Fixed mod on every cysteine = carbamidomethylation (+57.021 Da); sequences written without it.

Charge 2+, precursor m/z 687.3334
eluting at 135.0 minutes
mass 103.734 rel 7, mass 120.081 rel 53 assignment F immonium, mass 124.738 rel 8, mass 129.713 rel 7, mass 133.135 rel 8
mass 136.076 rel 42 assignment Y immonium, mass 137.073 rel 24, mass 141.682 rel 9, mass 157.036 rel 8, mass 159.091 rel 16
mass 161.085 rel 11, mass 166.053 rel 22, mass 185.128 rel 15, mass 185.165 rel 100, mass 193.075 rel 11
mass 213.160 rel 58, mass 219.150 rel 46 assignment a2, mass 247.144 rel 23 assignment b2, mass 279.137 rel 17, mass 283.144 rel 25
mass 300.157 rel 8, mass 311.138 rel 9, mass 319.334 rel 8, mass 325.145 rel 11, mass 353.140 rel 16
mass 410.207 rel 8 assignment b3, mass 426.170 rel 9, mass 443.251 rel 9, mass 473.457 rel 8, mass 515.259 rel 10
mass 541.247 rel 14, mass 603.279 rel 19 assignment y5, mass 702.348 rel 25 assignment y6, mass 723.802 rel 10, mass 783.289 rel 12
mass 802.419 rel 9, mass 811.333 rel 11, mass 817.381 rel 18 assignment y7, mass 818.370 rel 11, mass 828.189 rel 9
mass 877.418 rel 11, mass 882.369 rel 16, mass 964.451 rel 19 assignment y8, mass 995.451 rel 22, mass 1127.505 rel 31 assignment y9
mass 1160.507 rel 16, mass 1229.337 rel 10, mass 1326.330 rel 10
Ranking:
  VFYFDVGENQR, probability 90%
Modified residues: none
Chemical formula: C63H88N16O19
Calculated mass: 1372.6412 Da
Share of listed intensity explained: 32%
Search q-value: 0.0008
Order taken from the database: V1-F2, G7-R11

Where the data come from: The sample derives from Physcomitrium patens. Recorded for this sample: material: protonema; treatment: low light; mixed genotypes: wild type background (plastid roGFP2 sensor line) and gr1 knockout. Digest: trypsin. Spectra were acquired by HCD fragmentation; the instrument was Q Exactive.